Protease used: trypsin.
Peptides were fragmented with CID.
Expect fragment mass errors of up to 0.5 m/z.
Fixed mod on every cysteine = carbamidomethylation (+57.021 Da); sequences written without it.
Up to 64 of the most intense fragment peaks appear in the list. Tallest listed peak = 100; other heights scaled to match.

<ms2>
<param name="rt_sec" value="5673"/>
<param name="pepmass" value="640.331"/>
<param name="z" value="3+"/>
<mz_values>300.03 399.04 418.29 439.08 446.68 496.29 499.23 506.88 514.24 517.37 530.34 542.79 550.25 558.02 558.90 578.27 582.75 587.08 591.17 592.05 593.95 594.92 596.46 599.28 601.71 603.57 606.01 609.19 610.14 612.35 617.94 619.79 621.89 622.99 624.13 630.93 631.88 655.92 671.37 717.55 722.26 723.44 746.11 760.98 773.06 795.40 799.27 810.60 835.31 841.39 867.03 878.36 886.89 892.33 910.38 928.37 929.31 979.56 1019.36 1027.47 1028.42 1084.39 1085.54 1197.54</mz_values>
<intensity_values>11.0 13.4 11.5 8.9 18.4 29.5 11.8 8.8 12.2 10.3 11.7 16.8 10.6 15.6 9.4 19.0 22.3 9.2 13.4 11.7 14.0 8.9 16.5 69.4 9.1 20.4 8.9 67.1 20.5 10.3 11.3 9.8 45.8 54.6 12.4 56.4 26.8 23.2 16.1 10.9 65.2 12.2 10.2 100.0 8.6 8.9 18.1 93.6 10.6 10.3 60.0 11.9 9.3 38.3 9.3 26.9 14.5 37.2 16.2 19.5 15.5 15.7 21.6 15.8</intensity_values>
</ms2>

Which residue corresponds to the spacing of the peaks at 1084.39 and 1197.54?
The two peaks differ by 113.15; this matches leucine or isoleucine (L/I), residue mass 113.08.

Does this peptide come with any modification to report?
Yes, record oxidation on M17.

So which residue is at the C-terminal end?
K = lysine.

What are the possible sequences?
GELVSDDLVVGIIDEAM(ox)K (highly likely)

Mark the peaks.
[(609.19, "y5"), (722.26, "y6"), (835.31, "y7"), (418.29, "y7++"), (892.33, "y8"), (446.68, "y8++"), (496.29, "y9++"), (717.55, "y13++"), (760.98, "y14++"), (810.60, "y15++"), (867.03, "y16++"), (300.03, "b3"), (928.37, "b9"), (1027.47, "b10"), (514.24, "b10++"), (1084.39, "b11"), (542.79, "b11++"), (1197.54, "b12"), (599.28, "b12++"), (655.92, "b13++"), (886.89, "b17++"), (591.17, "y5-H2O"), (910.38, "b9-H2O"), (610.14, "y5 M+1"), (723.44, "y6 M+1"), (929.31, "b9 M+1"), (1028.42, "b10 M+1")]

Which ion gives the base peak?
The peak at m/z 760.98 is the ion y14++, which here means the last 14 residues (SDDLVVGIIDEAMK), charge 2+.

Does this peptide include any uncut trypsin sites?
Count: 0.